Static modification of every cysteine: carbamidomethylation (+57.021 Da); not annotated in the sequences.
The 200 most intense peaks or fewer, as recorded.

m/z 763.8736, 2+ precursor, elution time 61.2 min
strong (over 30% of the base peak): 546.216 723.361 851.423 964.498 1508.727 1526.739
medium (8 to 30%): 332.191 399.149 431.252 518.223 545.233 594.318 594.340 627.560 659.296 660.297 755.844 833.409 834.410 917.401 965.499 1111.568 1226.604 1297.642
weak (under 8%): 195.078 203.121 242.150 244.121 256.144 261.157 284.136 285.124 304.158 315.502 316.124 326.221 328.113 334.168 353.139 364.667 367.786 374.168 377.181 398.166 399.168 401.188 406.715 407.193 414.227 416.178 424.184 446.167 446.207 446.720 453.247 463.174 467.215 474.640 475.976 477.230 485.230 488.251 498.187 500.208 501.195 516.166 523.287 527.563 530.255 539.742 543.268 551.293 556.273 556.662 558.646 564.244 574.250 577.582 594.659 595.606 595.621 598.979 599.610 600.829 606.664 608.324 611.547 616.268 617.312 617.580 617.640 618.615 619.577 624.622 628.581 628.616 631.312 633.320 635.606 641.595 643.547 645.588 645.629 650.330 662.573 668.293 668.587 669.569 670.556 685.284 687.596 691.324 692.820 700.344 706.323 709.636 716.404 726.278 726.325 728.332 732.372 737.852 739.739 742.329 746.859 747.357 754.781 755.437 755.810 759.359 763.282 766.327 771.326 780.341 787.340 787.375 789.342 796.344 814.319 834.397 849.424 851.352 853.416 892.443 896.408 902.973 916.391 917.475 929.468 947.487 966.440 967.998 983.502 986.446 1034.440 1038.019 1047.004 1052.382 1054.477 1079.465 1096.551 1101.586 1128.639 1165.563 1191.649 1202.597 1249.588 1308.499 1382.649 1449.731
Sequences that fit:
#1 QTADFLQEYVANK (confidence 0.99)
Formula: C68H103N17O23
Calculated monoisotopic mass: 1525.7413 Da
Mass error: -5.6 ppm
Share of listed intensity explained: 40%
Cleavages seen: 10 of 12
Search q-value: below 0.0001
Taxon: Bos taurus
Observed mass: 1525.733 Da
Order not shown by the fragments: Q1-T2, N12-K13
Explained peaks:
- 261.157: y2
- 332.191: y3
- 398.166: b4-H2O
- 399.149: b4-NH3
- 414.227: y4-NH3
- 416.178: b4
- 431.252: y4
- 545.233: b5-H2O
- 546.216: b5-NH3
- 594.318: y5
- 659.296: b6-NH3
- 660.297: b6-NH3 iso1
- 691.324: y12-NH3²⁺
- 723.361: y6
- 833.409: y7-H2O
- 834.397: y7-NH3
- 834.410: y7-H2O iso1
- 851.423: y7
- 916.391: b8-NH3
- 947.487: y8-NH3
- 964.498: y8
- 965.499: y8 iso1
- 1079.465: b9-NH3
- 1111.568: y9
- 1226.604: y10
- 1249.588: b11-NH3
- 1297.642: y11
- 1526.739: p

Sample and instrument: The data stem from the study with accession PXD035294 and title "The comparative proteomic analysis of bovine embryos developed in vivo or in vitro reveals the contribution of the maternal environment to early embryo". Organism of origin: Bos taurus. Proteolytic enzyme: trypsin. The measurements were made on timsTOF.